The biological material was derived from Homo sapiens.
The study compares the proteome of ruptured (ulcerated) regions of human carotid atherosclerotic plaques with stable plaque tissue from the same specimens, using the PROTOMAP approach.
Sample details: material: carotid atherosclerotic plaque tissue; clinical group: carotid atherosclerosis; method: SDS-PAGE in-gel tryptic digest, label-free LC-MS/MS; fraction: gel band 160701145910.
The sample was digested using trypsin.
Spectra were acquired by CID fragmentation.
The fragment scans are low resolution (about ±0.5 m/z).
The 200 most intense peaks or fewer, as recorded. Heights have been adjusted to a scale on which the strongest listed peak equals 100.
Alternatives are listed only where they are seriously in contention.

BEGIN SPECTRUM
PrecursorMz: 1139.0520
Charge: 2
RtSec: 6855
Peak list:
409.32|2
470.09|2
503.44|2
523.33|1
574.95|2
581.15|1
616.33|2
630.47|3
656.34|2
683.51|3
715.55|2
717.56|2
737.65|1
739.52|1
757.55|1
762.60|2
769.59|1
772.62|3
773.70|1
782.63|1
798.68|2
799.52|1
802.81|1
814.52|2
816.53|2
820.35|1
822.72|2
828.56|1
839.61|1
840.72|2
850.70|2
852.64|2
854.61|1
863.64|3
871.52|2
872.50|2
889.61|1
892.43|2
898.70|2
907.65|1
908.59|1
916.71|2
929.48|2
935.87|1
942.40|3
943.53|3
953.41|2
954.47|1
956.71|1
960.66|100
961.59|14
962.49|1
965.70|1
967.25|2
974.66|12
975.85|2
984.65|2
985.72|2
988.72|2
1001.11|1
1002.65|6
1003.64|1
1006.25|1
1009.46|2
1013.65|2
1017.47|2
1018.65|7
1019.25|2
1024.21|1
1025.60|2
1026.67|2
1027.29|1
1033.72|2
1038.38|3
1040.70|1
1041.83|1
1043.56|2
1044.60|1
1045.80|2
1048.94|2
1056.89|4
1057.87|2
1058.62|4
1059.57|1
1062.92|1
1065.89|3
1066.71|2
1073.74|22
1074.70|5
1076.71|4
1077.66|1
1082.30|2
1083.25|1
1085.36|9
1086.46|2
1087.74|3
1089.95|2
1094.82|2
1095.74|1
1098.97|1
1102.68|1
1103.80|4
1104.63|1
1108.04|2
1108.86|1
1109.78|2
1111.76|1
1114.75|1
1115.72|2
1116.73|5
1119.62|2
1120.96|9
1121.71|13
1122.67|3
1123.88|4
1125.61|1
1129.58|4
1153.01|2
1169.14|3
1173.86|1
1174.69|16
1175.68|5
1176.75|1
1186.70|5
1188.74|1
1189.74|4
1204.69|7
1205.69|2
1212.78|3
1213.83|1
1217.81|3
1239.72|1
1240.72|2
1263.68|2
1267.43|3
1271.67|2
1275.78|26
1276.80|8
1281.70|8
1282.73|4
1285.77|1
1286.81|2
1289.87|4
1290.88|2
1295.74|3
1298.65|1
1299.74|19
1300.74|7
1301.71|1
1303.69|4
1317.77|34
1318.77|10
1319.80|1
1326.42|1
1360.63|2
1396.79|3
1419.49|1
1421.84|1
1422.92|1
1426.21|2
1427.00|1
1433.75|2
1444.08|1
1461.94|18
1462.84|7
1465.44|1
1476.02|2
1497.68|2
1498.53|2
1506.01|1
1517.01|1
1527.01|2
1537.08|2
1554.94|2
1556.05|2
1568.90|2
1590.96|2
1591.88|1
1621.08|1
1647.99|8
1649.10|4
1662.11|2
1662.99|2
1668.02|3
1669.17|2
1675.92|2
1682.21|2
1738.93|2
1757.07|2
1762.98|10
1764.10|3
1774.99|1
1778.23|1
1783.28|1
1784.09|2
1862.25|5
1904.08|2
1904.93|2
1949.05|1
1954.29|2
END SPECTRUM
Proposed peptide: IQC(+71.04)VDGEWTTLPTC(+57.02)VEQVK (0.75); something unlisted (0.25)
Precursor neutral mass: 2276.089 Da
Annotation: 630.47 b5; 863.64 y7; 943.53 y8-NH3; 960.66 y8; 961.59 y8 isotope; 974.66 a8; 1002.65 b8; 1003.64 b8 isotope; 1018.65 y17 2+; 1073.74 y9; 1074.70 y9 isotope; 1174.69 y10; 1175.68 y10 isotope; 1186.70 b10-H2O; 1204.69 b10; 1205.69 b10 isotope; 1275.78 y11; 1276.80 y11 isotope; 1299.74 b11-H2O; 1317.77 b11; 1318.77 b11 isotope; 1396.79 b12-H2O; 1461.94 y12; 1462.84 y12 isotope; 1647.99 y14; 1649.10 y14 isotope; 1762.98 y15; 1764.10 y15 isotope; 1904.08 b16; 1904.93 b16 isotope